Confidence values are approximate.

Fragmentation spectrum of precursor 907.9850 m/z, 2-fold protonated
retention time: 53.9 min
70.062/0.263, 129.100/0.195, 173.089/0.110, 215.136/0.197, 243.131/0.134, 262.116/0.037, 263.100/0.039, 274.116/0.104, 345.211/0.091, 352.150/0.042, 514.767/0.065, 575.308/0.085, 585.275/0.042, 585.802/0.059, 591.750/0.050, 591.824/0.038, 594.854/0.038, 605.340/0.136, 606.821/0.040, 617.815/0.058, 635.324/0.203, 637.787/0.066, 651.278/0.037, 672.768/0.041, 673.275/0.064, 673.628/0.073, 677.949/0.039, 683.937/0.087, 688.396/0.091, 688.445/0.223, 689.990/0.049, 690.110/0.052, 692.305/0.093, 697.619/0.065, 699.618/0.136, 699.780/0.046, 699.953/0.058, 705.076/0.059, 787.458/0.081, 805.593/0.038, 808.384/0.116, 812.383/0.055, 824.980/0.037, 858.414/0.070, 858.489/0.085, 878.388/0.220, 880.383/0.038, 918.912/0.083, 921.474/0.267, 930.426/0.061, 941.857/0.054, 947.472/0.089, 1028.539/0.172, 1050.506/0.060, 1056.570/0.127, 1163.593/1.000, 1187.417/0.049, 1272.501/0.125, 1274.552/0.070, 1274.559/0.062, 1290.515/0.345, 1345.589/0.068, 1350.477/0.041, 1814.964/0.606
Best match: VKDTDLGEVAVLTEPTK (0.90)
Theoretical neutral mass: 1813.9673 Da | Precursor error: -6.5 ppm | Share of listed intensity explained: 10% | Bonds covered: 6 of 16 | Observed mass: 1813.955 Da | Order taken from the database: V1-E8, T13-E14, P15-K17
Explained peaks: y(3)+ 345.21; y(5)+ 575.31; y(6)+ 688.40; y(7)+ 787.46; y(8)+ 858.49; b(8)+ 858.41; b(10)+ 1028.54; b(10)++ 514.77

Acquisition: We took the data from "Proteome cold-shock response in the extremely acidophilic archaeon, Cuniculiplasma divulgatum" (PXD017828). The sample was obtained from Cuniculiplasma divulgatum. The study asks how the acidophilic archaeon Cuniculiplasma divulgatum responds to a short cold shock. Triplicate exponential cultures grown at 37 °C were split; one half was placed at 0 °C for 3 h while the other half stayed at 37 °C, and intracellular proteomes were compared by label-free quantification. The sample: strain: S5 (JCM 30642T); material: cells; medium: modified DSMZ medium 88. The sample was digested using trypsin.